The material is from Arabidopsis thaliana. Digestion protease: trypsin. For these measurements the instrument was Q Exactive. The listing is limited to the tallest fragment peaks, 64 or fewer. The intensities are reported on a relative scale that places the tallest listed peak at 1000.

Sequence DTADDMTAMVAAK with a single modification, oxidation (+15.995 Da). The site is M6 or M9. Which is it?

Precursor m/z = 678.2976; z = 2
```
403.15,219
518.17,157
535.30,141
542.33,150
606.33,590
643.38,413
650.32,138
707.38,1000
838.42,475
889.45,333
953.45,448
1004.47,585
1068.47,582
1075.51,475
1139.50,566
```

The modification is on M9: DTADDMTAM[+15.9949]VAAK. M9 accounts for y5 at 535.30, y6 at 606.33 and y7 at 707.38, which M6 cannot do.

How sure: 99%
Peak assignments:
y5: 535.30
y6: 606.33
y7: 707.38
y8: 838.42
y9: 953.45
y10: 1068.47
y11: 1139.50
b4: 403.15
b5: 518.17
y6-CH4SO: 542.33
y7-CH4SO: 643.38
y9-CH4SO: 889.45
y10-CH4SO: 1004.47
y11-CH4SO: 1075.51